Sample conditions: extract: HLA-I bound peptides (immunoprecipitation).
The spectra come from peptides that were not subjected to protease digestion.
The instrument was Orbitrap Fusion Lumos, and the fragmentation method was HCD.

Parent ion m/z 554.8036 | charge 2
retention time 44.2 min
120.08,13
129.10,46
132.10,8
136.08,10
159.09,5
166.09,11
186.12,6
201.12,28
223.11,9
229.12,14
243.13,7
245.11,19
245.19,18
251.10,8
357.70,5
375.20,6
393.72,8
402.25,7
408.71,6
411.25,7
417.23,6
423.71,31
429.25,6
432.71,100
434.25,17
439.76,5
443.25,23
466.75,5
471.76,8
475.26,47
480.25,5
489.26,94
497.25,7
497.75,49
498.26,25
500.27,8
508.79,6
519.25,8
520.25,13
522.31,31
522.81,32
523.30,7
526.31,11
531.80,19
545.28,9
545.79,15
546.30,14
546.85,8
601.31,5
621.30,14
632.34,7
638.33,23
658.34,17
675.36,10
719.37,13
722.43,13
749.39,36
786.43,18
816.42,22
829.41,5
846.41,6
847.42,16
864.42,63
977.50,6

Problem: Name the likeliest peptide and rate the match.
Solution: FRSETKDLL, probability 0.99

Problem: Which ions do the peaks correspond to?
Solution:
mz,ion
120.08,Imm-F
132.10,y1
245.19,y2
375.20,b6++
423.71,b7-H2O++
432.71,b7++
480.25,b8-H2O++
489.26,b8++
520.25,b4
621.30,b5
749.39,b6
846.41,b7-H2O
864.42,b7
977.50,b8

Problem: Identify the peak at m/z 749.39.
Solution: The identity of the m/z 749.39 peak is b6: the first 6 residues (FRSETK), charge 1+.

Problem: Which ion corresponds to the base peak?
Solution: m/z 432.71 corresponds to b7++, i.e. the first 7 residues (FRSETKD), charge 2+.

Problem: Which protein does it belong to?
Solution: Serotransferrin (TF, P02787), residues 641 to 649.

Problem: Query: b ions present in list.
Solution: b4, b5, b6, b7 and b8.